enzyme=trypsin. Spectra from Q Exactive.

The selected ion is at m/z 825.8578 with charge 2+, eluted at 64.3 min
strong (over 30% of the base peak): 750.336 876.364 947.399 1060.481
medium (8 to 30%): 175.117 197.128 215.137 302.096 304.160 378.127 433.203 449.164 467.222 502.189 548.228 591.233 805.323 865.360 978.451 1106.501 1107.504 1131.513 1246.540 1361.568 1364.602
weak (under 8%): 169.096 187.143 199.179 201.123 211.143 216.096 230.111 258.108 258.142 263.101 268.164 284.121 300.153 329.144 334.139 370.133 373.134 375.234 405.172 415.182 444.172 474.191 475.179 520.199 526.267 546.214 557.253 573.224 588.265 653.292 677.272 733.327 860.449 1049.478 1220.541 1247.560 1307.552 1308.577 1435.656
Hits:
1) AAFDDAIAAQEDEER | fairly high
Modified residues: none | Molecular formula: C68H103N19O29 | Monoisotopic mass: 1649.7169 Da | Precursor mass error: -9.6 ppm | Share of listed intensity explained: 56% | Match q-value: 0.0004 | Residues whose order the peaks leave open: A1-F3
Peak annotations: 175.12 y1 | 230.11 QE-CO internal | 258.11 QE internal | 263.10 FD internal | 300.15 DAI internal | 302.10 DDA internal | 304.16 y2 | 329.14 AQE internal | 334.14 AFD internal | 373.13 QED internal | 378.13 FDD internal | 405.17 b4 | 415.18 y3-H2O | 433.20 y3 | 444.17 AQED internal | 449.16 AFDD internal | 502.19 b5-H2O | 520.20 b5 | 548.23 y4 | 557.25 y10-H2O^2 | 573.22 b6-H2O | 591.23 b6 | 677.27 y5 | 805.32 y6 | 876.36 y7 | 947.40 y8 | 1060.48 y9 | 1131.51 y10 | 1246.54 y11 | 1361.57 y12
Probable co-eluting peptide: LTAGSNGALDPADYER (2+, m/z 825.39): 215.14 b2 | 467.22 y3 | 750.34 y6 | 865.36 y7 | 1049.48 y9 | 1106.50 y10 | 1220.54 y11 | 1364.60 y13